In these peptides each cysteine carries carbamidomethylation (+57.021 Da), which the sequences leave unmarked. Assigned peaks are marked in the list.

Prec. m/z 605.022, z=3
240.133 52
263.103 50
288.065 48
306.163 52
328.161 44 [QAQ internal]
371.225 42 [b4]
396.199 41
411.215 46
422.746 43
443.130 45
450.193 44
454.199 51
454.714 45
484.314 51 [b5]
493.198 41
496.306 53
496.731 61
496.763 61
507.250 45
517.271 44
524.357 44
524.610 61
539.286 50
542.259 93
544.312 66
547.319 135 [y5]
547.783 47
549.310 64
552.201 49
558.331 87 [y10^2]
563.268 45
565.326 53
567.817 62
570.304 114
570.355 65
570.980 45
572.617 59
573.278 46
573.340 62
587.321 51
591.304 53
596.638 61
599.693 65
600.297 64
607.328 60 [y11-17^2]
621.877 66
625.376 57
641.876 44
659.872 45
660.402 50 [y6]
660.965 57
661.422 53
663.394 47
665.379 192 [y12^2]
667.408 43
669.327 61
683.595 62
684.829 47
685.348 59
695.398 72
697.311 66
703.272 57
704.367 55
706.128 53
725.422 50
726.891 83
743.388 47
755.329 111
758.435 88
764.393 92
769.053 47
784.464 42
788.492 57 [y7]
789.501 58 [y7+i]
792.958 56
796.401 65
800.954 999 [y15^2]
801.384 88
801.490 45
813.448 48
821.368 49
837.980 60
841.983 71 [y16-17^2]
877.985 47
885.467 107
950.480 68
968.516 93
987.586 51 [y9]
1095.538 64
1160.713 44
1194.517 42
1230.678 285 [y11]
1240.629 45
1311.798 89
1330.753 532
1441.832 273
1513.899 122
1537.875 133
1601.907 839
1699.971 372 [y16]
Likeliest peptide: IVSALVDQAQKLALTSR
ID confidence: firm
Chemical formula: C79H141N23O25; Share of listed intensity explained: 28%; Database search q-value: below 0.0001; Taxon: Chryseobacterium nematophagum; Residues whose order the peaks leave open: S3-A4, A9-Q10, A13-R17

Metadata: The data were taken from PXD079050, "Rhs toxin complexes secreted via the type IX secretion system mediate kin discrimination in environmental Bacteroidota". The origin of the sample is Chryseobacterium nematophagum. Conditions of this sample: material: culture supernatant (secreted proteins); time: overnight culture; extract: TCA precipitation. Digest: trypsin. Measured on timsTOF HT.